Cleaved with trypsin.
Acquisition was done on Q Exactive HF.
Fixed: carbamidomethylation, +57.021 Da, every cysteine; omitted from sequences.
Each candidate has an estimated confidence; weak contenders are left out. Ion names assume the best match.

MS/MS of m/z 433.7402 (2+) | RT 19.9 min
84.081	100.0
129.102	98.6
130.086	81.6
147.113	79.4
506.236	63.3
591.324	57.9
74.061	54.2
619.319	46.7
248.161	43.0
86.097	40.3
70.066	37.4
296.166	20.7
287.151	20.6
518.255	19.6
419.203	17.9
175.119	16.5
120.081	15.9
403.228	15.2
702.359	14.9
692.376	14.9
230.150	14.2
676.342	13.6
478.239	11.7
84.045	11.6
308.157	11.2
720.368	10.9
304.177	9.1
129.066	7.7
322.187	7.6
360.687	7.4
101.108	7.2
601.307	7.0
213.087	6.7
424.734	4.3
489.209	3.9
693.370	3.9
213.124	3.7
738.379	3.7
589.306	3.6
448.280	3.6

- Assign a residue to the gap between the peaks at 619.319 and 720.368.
  Between the peaks lies a gap of 101.049, matching threonine (T), for which the residue mass is 101.048.

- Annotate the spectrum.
  74.06 T immonium | 84.08 K-NH3 immonium | 86.10 L/I immonium | 101.11 K immonium | 120.08 F immonium | 129.10 y1-H2O | 130.09 y1-NH3 | 147.11 y1 | 230.15 y2-H2O | 248.16 y2 | 287.15 b2-NH3 | 304.18 b2 | 360.69 b6(2+) | 419.20 b3 | 424.73 parent-H2O(2+) | 448.28 y4 | 478.24 a4 | 489.21 b4-NH3 | 506.24 b4 | 591.32 a5 | 601.31 b5-H2O | 619.32 b5 | 692.38 a6 | 702.36 b6-H2O | 720.37 b6

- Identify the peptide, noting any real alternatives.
  FRDSITK (high, 98%)

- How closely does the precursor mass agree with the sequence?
  The mass error is +0.1 ppm, as the calculated m/z is 433.7402.

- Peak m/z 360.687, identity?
  mz=360.687; ion=b6(2+); description=the first 6 residues (FRDSIT), charge 2+

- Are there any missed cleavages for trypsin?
  n = 1; after R2.

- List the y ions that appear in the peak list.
  y1, y2 and y4.